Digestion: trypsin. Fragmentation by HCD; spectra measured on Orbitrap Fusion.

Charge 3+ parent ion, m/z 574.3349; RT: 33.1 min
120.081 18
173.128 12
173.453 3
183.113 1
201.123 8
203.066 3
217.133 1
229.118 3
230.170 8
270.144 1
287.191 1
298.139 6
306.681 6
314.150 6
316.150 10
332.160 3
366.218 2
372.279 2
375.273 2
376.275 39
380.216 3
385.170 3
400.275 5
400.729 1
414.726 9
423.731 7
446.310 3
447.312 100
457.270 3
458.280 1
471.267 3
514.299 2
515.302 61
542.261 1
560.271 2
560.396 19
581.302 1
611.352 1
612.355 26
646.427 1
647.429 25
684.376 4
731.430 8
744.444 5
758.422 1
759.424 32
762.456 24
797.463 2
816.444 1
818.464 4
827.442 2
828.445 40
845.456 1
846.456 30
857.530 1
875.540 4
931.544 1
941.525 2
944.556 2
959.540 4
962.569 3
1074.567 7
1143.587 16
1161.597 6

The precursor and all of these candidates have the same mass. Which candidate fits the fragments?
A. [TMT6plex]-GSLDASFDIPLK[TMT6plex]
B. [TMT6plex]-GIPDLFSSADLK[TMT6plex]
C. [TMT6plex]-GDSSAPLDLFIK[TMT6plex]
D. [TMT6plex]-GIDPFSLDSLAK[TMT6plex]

Final answer: D, [TMT6plex]-GIDPFSLDSLAK[TMT6plex].

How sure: 99%
Peaks accounted for: 120.081 immonium F, 173.128 SL-CO internal, 183.113 SL-H2O internal, 201.123 SL internal, 203.066 DS internal, 229.118 ID internal, 230.170 tag ion, 287.191 b1, 298.139 SLD-H2O internal, 314.150 PFS-H2O internal, 316.150 SLD internal, 332.160 PFS internal, 372.279 a2, 376.275 y1, 400.275 b2, 447.312 y2, 515.302 b3, 560.271 PFSLD internal, 560.396 y3, 612.355 b4, 647.429 y4, 731.430 a5, 744.444 y5-H2O, 759.424 b5, 762.456 y5, 818.464 a6, 828.445 b6-H2O, 846.456 b6, 857.530 y6-H2O, 875.540 y6, 931.544 a7, 941.525 b7-H2O, 944.556 y7-H2O, 959.540 b7, 962.569 y7, 1074.567 b8, 1143.587 b9-H2O, 1161.597 b9